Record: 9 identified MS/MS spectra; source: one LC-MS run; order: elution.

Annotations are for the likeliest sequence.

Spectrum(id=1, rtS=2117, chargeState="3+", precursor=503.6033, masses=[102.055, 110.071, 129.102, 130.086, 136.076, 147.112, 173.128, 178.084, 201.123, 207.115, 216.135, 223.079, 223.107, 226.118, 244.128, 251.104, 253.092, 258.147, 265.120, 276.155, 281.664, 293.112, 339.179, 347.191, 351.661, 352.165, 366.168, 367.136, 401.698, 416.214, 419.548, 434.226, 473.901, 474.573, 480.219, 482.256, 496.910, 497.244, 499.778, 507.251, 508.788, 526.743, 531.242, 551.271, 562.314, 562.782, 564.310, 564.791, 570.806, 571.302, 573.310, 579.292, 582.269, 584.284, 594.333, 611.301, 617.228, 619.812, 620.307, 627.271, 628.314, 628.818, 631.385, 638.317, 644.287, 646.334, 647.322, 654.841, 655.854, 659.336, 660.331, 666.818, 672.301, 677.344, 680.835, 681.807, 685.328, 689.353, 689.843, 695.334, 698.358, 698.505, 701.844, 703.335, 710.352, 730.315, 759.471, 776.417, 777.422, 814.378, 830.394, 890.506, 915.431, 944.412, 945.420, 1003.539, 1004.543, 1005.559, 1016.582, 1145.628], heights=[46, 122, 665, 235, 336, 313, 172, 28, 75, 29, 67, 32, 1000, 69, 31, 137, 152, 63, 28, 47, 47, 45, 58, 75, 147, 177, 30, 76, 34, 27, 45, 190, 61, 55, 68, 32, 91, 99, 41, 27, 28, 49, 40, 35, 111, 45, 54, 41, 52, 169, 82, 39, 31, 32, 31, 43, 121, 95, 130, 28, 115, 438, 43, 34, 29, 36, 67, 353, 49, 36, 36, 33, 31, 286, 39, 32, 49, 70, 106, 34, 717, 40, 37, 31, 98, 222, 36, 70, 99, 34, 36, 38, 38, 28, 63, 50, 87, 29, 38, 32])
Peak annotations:
147.112 → y1 +K
759.471 → y6
508.788 → y8^2 +EQ
573.310 → y9^2 +E
654.841 → y10^2 +Y
698.358 → y11^2 +S
201.123 → b2 +LS
129.102 → y1-18
130.086 → y1-17
564.310 → y9-18^2
646.334 → y10-17^2
689.353 → y11-18^2
689.843 → y11-17^2
173.128 → a2
102.055 → immonium E
136.076 → immonium Y
Peptide candidates: {"LSYEEQKELNKK": "firm, 99%"}
Formula: C66H109N17O23 | Cleavages seen: 6 of 11 | Order not fixed by the main ion series: E5-Q6, K7-K11
Looks chimeric with: SYDHNLVDKSAEK (3+), giving b2 251.104, y2 276.155, y3 347.191, y4 434.226, y5 562.314, b5 617.228, y6 677.344, b6 730.315, y7 776.417, b8 944.412, y9 1003.539

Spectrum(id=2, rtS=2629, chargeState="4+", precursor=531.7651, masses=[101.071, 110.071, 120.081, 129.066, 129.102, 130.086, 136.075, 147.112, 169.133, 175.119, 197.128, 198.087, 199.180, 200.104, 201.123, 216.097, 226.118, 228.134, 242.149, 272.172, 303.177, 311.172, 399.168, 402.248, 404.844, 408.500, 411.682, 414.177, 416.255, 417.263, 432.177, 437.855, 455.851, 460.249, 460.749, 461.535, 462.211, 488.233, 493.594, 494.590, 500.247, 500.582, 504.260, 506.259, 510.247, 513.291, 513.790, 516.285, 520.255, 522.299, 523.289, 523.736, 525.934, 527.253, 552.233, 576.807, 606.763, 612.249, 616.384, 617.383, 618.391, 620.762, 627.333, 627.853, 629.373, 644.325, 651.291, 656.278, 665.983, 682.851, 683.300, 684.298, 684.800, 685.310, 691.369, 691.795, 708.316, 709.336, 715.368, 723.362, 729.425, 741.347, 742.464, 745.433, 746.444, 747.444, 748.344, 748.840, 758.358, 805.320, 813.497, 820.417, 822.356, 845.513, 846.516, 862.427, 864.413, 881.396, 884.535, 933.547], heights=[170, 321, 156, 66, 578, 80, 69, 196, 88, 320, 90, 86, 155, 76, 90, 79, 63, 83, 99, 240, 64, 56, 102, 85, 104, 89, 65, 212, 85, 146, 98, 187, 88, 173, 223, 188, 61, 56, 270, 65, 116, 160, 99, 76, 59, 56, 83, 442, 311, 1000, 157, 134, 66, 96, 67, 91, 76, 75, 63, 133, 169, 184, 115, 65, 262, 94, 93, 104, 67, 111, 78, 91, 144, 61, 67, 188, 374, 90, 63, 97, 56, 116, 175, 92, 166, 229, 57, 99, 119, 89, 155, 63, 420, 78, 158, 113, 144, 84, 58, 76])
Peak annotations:
175.119 → y1 +R
303.177 → y2 +Q
402.248 → y3 +V
516.285 → y4 +N
629.373 → y5 +I
742.464 → y6 +L
813.497 → y7 +A
884.535 → y8 +A
494.590 → y13^3
665.983 → y17^3
506.259 → b4
552.233 → b9^2
620.762 → b10^2 +H
414.177 → b10^3
656.278 → b11^2 +A
437.855 → b11^3
691.795 → b12^2 +A
461.535 → b12^3
748.344 → b13^2 +L
226.118 → b2-18
612.249 → b10-17^2
527.253 → p-18^4
101.071 → immonium Q
110.071 → immonium H
136.075 → immonium Y
748.840 → b13^2 isotope
Peptide candidates: {"KDVYHC[Carbamidomethyl]NEGHAALINVQR": "firm, 99%"}
Formula: C90H142N30O28S | Cleavages seen: 12 of 17 | Order not fixed by the main ion series: D2-Y4, C6-G9
Looks chimeric with: AGLNGM[Oxidation]TMPR (2+), giving b2 129.066, b3 242.149, y2 272.172, y4 504.260, y5 651.291, y6 708.316, y7 822.356

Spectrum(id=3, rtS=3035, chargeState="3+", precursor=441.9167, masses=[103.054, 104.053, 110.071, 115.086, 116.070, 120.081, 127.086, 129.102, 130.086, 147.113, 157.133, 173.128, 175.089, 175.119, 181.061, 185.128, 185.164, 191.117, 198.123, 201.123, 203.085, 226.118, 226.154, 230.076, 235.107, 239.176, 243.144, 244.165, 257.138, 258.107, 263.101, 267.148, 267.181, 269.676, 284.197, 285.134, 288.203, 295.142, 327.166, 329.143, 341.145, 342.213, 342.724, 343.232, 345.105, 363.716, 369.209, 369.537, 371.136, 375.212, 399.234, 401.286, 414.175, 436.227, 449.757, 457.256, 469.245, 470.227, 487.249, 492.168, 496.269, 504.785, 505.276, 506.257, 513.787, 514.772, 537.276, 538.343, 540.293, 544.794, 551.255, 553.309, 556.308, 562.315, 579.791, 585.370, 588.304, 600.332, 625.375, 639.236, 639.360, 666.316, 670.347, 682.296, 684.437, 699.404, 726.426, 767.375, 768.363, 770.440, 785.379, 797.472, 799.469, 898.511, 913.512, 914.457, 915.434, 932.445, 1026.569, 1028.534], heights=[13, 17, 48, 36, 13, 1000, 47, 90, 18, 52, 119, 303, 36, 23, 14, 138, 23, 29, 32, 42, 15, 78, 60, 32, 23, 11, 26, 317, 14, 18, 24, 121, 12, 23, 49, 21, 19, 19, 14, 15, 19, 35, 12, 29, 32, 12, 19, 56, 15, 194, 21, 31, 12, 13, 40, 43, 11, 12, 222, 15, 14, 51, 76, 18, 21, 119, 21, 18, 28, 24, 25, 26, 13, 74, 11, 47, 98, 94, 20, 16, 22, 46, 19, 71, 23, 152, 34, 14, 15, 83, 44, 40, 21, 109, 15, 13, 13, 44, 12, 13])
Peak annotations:
175.119 → y1 +R
288.203 → y2 +L
401.286 → y3 +L
538.343 → y4 +H
269.676 → y4^2
625.375 → y5 +S
726.426 → y6 +T
363.716 → y6^2
399.234 → y7^2 +A
898.511 → y8 +T
449.757 → y8^2
1026.569 → y9 +Q
513.787 → y9^2
562.315 → y10^2 +P
375.212 → y10^3
201.123 → b2 +SL
504.785 → y9-18^2
505.276 → y9-17^2
553.309 → y10-18^2
173.128 → a2
110.071 → immonium H
Peptide candidates: {"SLPQTATSHLLR": "firm, 99%"}
Formula: C57H98N18O18 | Cleavages seen: 10 of 11 | Order not fixed by the main ion series: S1-L2
Looks chimeric with: FFDNDVNKVPK (3+), giving y1 147.113, y2 244.165, b2 295.142, y3 343.232, y5 585.370, b5 639.236, y6 684.437, y7 799.469, y8 913.512, y9 1028.534

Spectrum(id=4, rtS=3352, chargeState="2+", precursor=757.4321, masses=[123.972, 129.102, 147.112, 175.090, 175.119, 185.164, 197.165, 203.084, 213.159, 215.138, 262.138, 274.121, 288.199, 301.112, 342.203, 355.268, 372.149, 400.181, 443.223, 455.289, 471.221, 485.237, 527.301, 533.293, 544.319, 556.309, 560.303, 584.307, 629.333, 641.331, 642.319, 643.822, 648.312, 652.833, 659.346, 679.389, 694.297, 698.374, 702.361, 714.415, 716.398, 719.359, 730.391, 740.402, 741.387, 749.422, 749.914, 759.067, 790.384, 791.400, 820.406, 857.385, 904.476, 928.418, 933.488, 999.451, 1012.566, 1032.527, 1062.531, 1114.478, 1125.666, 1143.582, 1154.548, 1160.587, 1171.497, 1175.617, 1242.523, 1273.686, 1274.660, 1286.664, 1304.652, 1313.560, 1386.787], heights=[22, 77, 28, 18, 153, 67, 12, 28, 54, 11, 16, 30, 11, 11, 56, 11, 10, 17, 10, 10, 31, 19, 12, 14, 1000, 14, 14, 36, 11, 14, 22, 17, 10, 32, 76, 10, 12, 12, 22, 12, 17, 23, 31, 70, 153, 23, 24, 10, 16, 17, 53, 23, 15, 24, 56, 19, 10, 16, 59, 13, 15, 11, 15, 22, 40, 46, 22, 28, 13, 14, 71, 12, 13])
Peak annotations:
147.112 → y1 +K
262.138 → y2 +D
560.303 → y5 +GIQ
790.384 → y7 +TE
355.268 → b3 +KLI
129.102 → y1-18
Peptide candidates: {"KLIQQITEGIQDK": "good, 90%"}
Formula: C66H116N18O22 | Cleavages seen: 5 of 12 | Source protein: Ribosomal silencing factor RsfS (rsfS, A0A139LDI5) | Order not fixed by the main ion series: K1-I3, Q4-I6, T7-E8, G9-Q11

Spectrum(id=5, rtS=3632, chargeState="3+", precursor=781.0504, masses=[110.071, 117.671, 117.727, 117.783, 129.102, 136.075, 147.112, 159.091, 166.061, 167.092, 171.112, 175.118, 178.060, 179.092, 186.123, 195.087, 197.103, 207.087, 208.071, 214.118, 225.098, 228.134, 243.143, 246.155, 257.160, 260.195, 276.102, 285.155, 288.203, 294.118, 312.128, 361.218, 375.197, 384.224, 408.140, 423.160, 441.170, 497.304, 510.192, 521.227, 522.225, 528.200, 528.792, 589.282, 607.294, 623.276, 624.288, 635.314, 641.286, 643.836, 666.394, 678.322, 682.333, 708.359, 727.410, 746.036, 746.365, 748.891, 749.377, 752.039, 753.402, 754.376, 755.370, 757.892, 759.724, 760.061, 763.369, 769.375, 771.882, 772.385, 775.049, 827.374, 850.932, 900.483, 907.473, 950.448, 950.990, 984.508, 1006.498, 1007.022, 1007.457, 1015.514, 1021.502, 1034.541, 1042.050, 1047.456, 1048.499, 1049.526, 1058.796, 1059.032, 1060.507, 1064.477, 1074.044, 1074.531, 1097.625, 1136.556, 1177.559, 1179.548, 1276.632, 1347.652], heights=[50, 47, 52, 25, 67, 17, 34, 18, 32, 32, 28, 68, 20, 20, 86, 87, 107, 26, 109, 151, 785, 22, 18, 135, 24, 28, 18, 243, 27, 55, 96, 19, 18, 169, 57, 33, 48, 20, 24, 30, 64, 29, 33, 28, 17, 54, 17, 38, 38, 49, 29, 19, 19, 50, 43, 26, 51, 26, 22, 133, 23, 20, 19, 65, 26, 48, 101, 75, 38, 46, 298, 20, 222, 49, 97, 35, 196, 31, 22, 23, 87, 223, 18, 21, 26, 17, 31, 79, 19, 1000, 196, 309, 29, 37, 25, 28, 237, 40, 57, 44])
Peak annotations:
175.118 → y1 +R
246.155 → y2 +A
375.197 → y3 +E
900.483 → y8
528.792 → y9^2 +R
643.836 → y11^2 +TE
708.359 → y12^2 +E
757.892 → y13^2 +V
850.932 → y14^2 +W
907.473 → y15^2 +I
950.990 → y16^2 +S
1015.514 → y17^2 +E
1059.032 → y18^2 +S
752.039 → y19^3 +H
225.098 → b2 +SH
312.128 → b3 +S
441.170 → b4 +E
528.200 → b5 +S
641.286 → b6 +I
827.374 → b7 +W
1048.499 → b18^2
748.891 → y13-18^2
749.377 → y13-17^2
1006.498 → y17-18^2
207.087 → b2-18
294.118 → b3-18
423.160 → b4-18
510.192 → b5-18
623.276 → b6-18
197.103 → a2
775.049 → p-18^3
110.071 → immonium H
159.091 → immonium W
Peptide candidates: {"SHSESIWVETERPISVEEAR": "firm, 99%"}
Formula: C100H157N29O36 | Cleavages seen: 14 of 19 | Source protein: Aspartate-semialdehyde dehydrogenase (asd, A0A6N2X5W9) | Order not fixed by the main ion series: T10-E11, P13-E17
Looks chimeric with: NVAVIGGGNTAMDSVR (2+), giving b2 214.118, b3 285.155, y3 361.218, b4 384.224, b5 497.304, y6 678.322, y10 1007.457, y11 1064.477, y12 1177.559, y13 1276.632

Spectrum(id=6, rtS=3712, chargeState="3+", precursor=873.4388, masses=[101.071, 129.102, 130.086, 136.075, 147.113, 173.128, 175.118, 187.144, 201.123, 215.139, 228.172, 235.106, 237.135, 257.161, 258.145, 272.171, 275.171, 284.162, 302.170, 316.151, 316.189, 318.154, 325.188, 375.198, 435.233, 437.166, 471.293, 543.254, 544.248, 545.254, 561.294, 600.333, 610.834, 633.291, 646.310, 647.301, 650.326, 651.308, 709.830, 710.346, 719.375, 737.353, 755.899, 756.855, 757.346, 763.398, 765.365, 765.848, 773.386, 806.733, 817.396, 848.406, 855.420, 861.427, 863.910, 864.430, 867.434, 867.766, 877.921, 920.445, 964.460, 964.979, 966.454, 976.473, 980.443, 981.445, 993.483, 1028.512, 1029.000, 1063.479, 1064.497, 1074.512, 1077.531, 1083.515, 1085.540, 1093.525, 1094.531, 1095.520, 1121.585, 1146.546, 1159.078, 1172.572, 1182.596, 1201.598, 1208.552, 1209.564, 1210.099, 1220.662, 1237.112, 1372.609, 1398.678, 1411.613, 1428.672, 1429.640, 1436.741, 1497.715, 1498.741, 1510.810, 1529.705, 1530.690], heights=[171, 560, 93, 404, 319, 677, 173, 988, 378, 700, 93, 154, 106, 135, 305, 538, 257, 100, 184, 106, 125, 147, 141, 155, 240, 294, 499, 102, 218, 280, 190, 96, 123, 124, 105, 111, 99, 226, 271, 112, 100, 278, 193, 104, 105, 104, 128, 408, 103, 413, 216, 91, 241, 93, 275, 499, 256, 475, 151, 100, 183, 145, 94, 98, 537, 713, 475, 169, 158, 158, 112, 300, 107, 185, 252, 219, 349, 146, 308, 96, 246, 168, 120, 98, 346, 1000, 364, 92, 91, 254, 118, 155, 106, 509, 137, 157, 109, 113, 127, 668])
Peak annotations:
147.113 → y1 +K
275.171 → y2 +Q
471.293 → y4 +PV
600.333 → y5 +E
763.398 → y6 +Y
864.430 → y7 +T
993.483 → y8 +E
1121.585 → y9 +K
561.294 → y9^2
1220.662 → y10 +V
610.834 → y10^2
1436.741 → y12 +SE
964.460 → y16^2
1028.512 → y17^2 +K
1085.540 → y18^2 +N
1159.078 → y19^2 +F
806.733 → y20^3 +T
201.123 → b2 +SI
302.170 → b3 +T
920.445 → b8
1083.515 → b9 +Y
1182.596 → b10 +V
1398.678 → b12 +SE
1497.715 → b13 +V
877.921 → b15^2 +KE
1074.512 → b18^2 +TYE
1172.572 → b20^2 +PV
129.102 → y1-18
130.086 → y1-17
257.161 → y2-18
258.145 → y2-17
976.473 → y8-17
710.346 → y12-17^2
284.162 → b3-18
173.128 → a2
867.434 → p-18^3
867.766 → p-17^3
316.151 → int. VSE
325.188 → int. PVQ
101.071 → immonium Q
136.075 → immonium Y
Peptide candidates: {"SITFNKDNYVSEVKETYEPVQK": "firm, 99%"}
Formula: C117H180N28O40 | Cleavages seen: 17 of 21 | Order not fixed by the main ion series: S1-I2, D7-N8, S11-E12, P19-V20
Looks chimeric with: TITGYDIDQSNTYPR (2+), giving y1 175.118, b2 215.139, y2 272.171, y3 435.233, y5 650.326, y6 737.353, y8 980.443, y9 1093.525, y10 1208.552

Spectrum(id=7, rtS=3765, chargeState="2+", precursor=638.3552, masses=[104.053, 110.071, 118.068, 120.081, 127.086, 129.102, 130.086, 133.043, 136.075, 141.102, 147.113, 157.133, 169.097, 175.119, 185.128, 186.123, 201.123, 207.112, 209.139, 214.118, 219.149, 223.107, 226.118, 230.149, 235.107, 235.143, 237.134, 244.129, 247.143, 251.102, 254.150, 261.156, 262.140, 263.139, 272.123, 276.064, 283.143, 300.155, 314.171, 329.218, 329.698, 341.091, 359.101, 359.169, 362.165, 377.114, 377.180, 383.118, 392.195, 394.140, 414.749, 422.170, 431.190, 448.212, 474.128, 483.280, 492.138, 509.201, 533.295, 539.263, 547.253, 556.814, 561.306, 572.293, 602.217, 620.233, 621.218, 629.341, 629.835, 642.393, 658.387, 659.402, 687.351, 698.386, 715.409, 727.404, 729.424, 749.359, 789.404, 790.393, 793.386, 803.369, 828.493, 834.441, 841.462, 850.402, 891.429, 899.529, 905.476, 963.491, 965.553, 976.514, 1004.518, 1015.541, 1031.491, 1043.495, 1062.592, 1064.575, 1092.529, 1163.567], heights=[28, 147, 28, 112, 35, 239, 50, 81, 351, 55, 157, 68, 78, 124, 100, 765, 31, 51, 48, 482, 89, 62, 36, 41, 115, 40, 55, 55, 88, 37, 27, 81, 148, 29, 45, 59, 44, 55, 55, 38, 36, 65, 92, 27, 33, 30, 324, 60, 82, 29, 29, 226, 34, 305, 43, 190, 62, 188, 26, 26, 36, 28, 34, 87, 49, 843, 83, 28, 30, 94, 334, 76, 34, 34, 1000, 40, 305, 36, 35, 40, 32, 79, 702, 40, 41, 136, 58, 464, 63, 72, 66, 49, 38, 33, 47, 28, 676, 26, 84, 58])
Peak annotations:
175.119 → y1 +R
658.387 → y6
329.698 → y6^2
715.409 → y7 +G
828.493 → y8 +I
414.749 → y8^2
899.529 → y9 +A
1062.592 → y10 +Y
214.118 → b2 +NV
377.180 → b3 +Y
561.306 → b5 +AI
698.386 → y7-17
359.169 → b3-18
431.190 → b4-17
186.123 → a2
629.835 → p-17^2
157.133 → int. AI-28
185.128 → int. AI
207.112 → int. YA-28
235.107 → int. YA
235.143 → int. VY-28
263.139 → int. VY
136.075 → immonium Y
Peptide candidates: {"NVYAIGPTATIR": "firm, 99%"}
Formula: C57H94N16O17 | Cleavages seen: 6 of 11 | Order not fixed by the main ion series: N1-V2, P7-I11

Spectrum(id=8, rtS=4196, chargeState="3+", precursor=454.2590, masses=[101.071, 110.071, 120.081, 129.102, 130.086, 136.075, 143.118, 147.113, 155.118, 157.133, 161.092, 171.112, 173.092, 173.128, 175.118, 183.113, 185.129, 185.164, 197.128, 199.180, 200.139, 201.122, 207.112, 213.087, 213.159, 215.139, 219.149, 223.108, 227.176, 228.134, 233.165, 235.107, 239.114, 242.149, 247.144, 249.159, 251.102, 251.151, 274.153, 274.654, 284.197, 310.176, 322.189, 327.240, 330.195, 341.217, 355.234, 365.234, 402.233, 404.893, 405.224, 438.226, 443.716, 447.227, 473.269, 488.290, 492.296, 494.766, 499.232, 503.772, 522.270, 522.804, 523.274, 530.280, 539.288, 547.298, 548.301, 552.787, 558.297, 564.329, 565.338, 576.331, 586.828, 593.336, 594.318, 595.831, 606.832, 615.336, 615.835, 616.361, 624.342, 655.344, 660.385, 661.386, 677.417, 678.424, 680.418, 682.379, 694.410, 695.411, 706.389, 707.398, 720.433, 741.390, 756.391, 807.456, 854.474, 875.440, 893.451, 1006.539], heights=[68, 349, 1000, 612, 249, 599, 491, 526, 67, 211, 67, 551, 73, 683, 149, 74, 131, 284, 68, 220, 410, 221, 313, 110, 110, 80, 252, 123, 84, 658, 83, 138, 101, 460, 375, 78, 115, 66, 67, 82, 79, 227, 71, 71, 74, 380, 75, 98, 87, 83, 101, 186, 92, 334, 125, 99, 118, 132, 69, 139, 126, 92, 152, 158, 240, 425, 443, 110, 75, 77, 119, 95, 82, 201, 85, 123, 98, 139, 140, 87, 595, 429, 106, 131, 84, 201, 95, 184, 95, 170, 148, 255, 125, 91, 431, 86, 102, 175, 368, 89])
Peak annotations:
147.113 → y1 +K
310.176 → y2 +Y
558.297 → y4 +TF
655.344 → y5 +P
756.391 → y6 +T
893.451 → y7 +H
447.227 → y7^2
1006.539 → y8 +I
503.772 → y8^2
539.288 → y9^2 +A
595.831 → y10^2 +L
624.342 → y11^2 +G
171.112 → b2 +LG
284.197 → b3 +L
355.234 → b4 +A
129.102 → y1-18
130.086 → y1-17
875.440 → y7-18
438.226 → y7-18^2
494.766 → y8-18^2
530.280 → y9-18^2
586.828 → y10-18^2
615.336 → y11-18^2
615.835 → y11-17^2
143.118 → a2
327.240 → a4
242.149 → int. GLA
322.189 → int. AIH
110.071 → immonium H
120.081 → immonium F
136.075 → immonium Y
Peptide candidates: {"LGLAIHTPTFYK": "firm, 99%"}
Formula: C66H101N15O16 | Cleavages seen: 10 of 11 | Order not fixed by the main ion series: T9-F10

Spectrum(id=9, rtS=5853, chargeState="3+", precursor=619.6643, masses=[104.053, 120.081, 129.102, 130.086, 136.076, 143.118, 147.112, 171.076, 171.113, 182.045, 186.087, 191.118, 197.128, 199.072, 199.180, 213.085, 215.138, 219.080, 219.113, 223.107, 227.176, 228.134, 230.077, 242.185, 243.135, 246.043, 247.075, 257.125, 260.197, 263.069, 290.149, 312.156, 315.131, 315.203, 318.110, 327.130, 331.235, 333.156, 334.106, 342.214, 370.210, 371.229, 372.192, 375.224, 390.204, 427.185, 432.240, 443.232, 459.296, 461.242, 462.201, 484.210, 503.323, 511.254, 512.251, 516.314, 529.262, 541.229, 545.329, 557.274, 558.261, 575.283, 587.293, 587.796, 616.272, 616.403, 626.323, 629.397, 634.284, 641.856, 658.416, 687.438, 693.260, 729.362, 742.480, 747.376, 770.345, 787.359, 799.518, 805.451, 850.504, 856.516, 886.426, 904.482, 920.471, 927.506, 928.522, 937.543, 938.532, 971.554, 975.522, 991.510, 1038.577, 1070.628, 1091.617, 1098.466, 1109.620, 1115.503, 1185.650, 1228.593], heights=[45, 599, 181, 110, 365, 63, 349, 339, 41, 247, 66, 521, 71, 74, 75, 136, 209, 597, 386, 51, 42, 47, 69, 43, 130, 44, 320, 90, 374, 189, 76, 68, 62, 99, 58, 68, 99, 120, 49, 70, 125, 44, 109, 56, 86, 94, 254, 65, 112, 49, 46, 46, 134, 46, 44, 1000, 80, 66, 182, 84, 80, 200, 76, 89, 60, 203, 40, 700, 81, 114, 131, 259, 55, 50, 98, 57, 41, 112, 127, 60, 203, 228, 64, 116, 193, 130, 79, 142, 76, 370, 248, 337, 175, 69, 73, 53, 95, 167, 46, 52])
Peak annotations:
147.112 → y1 +K
260.197 → y2 +L
331.235 → y3 +A
459.296 → y5 +GA
516.314 → y6 +G
629.397 → y7 +I
315.203 → y7^2
742.480 → y8 +L
799.518 → y9 +G
856.516 → y10 +G
971.554 → y11 +D
1070.628 → y12 +V
1185.650 → y13 +D
641.856 → y14^2 +P
243.135 → b2 +EL
390.204 → b3 +F
461.242 → b4 +A
575.283 → b5 +N
787.359 → b7 +PD
886.426 → b8 +V
1115.503 → b11 +DGG
1228.593 → b12 +L
129.102 → y1-18
130.086 → y1-17
242.185 → y2-18
372.192 → b3-18
443.232 → b4-18
557.274 → b5-18
558.261 → b5-17
770.345 → b7-17
1098.466 → b11-17
215.138 → a2
143.118 → int. GL-28
171.113 → int. GL
186.087 → int. AN
191.118 → int. FA-28
199.180 → int. LI-28
213.085 → int. PD
219.113 → int. FA
227.176 → int. LI
228.134 → int. GGL
230.077 → int. DGG
257.125 → int. GGAA
312.156 → int. PDV
327.130 → int. NPD
333.156 → int. FAN
427.185 → int. PDVD
541.229 → int. PDVDGG
120.081 → immonium F
Peptide candidates: {"ELFANPDVDGGLIGGAALK": "firm, 99%"}
Formula: C83H133N21O27 | Cleavages seen: 16 of 18 | Order not fixed by the main ion series: E1-L2, G15-A16
Looks chimeric with: DMADM[Oxidation]LLGDIK (2+), giving b2 247.075, b3 318.110, y3 375.224, y5 545.329, y6 658.416, b6 693.260, y7 805.451, y8 920.471, y9 991.510

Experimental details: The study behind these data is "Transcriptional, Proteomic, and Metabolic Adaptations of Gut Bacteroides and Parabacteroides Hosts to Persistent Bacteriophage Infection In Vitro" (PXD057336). The study asks how gut Bacteroides and Parabacteroides hosts adapt to persistent phage infection (crAss-like and other phages), allowing phage and host to coexist. Four phage-host pairs were serially co-cultured with phage, or without phage as controls, for 5 days in FAB medium, with 4 biological replicates each. Cell pellets and culture supernatants were collected at mid-log phase on day 5 for proteomics. enzyme=trypsin. MS instrument: Orbitrap Exploris 480 | fragmentation: HCD.